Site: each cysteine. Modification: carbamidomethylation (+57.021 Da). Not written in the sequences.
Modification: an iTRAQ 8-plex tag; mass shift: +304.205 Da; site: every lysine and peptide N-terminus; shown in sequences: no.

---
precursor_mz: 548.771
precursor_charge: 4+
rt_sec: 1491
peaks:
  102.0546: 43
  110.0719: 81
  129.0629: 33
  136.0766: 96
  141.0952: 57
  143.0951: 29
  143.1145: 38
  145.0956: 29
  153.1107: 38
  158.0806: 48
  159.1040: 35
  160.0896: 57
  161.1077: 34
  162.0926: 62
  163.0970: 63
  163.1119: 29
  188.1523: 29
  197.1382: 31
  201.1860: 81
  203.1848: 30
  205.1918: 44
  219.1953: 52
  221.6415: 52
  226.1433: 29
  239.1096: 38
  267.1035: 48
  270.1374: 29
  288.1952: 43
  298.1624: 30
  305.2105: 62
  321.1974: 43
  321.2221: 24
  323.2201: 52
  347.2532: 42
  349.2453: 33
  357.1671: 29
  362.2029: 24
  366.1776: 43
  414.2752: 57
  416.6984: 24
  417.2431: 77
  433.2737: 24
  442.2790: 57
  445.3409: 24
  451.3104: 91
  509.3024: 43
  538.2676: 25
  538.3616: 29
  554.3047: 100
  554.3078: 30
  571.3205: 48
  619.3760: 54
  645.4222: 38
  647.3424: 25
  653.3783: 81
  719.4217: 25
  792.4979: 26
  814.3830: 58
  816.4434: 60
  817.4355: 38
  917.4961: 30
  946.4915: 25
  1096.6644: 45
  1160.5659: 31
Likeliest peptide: HECTLSSQEYVHELR
Confidence in the match: 99%
Formula: C86[13C]7H146N27[15N]O31S; Calculated mass: 2191.0635 Da; Share of listed intensity explained: 33%; Bonds covered: 9 of 14; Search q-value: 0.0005; From protein: Diaphanous related formin 2 (DIAPH2, A0ABI7W1M4); Species: Felis catus; Neutral mass: 2191.055 Da; Residues whose order the peaks leave open: L5-S6, S7-E9, E13-R15
Fragment matches: 102.05 = imm. E, 110.07 = imm. H, 136.08 = imm. Y, 221.64 = b1++, 357.17 = b3-H2O++, 366.18 = b3++, 414.28 = a1, 416.70 = b4++, 417.24 = y3, 442.28 = b1, 554.30 = y4, 571.32 = b2, 653.38 = y5, 814.38 = b4-H2O, 816.44 = y6, 1160.57 = y9

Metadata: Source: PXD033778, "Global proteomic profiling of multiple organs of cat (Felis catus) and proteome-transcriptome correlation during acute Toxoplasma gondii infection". Sample organism: Felis catus. Sample details: time: 7 days post-infection. Proteolysis: trypsin. MS instrument: TripleTOF 5600.